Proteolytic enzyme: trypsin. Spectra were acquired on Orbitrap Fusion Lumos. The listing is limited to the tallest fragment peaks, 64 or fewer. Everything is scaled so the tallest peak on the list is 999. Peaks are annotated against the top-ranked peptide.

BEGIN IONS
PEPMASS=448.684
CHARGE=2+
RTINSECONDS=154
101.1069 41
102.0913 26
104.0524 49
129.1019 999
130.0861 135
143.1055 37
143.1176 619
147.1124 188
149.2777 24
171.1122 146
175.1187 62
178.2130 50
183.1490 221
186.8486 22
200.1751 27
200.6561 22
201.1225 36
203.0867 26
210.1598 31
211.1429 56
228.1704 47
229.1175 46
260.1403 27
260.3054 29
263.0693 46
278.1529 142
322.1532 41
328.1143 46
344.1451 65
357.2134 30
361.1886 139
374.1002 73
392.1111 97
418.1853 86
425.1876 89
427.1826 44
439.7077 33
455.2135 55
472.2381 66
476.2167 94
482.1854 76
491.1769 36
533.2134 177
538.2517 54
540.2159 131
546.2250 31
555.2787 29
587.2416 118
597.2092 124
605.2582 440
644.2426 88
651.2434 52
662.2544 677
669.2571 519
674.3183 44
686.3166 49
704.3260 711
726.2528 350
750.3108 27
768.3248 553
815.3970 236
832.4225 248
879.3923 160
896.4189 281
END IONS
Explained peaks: y1 +R 175.1187, y2 +M(ox) 322.1532, y3 +C(cam) 482.1854, y4 +D 597.2092, y5 +E 726.2528, b2 +AV 171.1122, y3-CH4SO 418.1853, y4-CH4SO 533.2134, y5-CH4SO 662.2544, a2 143.1176, Imm-M 104.0524
Candidates, best first: {"AVEDC(cam)M(ox)R": 0.99}
Modified residues: carbamidomethylation on C5 and oxidation on M6 | Elemental formula: C33H57N11O14S2 | Share of listed intensity explained: 26% | Cleavages seen: 5 of 6 | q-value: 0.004